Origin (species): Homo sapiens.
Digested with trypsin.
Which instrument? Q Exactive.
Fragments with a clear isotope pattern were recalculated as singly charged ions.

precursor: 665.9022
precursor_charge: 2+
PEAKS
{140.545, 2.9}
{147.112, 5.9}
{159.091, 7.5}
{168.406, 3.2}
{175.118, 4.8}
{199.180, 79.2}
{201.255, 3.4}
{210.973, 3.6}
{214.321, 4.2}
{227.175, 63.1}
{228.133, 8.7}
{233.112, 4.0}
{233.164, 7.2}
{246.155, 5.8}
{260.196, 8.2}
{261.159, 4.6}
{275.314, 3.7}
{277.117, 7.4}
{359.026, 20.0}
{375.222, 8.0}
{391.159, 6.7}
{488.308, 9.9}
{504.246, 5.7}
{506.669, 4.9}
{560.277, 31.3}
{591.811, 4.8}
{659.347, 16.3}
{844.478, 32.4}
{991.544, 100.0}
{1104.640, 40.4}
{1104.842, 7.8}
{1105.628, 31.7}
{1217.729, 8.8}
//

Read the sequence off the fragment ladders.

The precursor appears at m/z 665.9022 with charge 2+; its neutral mass is 1329.790 Da.

y series | from C-terminus | start H2O + H+ (19.018):
y1 147.112: +128.094 = K
y2 260.196: +113.084 = L/I
y3 375.222: +115.026 = D
y4 488.308: +113.086 = L/I
y? 844.478: +356.170 = unidentified residues
y? 991.544: +147.066 = F
y? 1104.640: +113.096 = L/I
y? 1217.729: +113.089 = L/I
From the last y ion to the whole peptide (MH+): 113.07 = L/I

That gives LLLF{356.170}LDLK; these steps do not settle the rest. Mass does not tell L from I, so L stands for either.

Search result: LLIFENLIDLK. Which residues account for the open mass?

Gap 356.170 -> ENL (356.170)
The peptide's calculated mass is 1329.791 Da.

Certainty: 99%
Assigned peaks: 147.112 y1, 260.196 y2, 375.222 y3, 488.308 y4, 844.478 y7, 991.544 y8, 1104.640 y9, 1217.729 y10, 227.175 b2, 199.180 a2, 228.133 int. NL, 233.164 int. IF-28, 261.159 int. IF, 277.117 int. FE, 391.159 int. FEN, 504.246 int. IFEN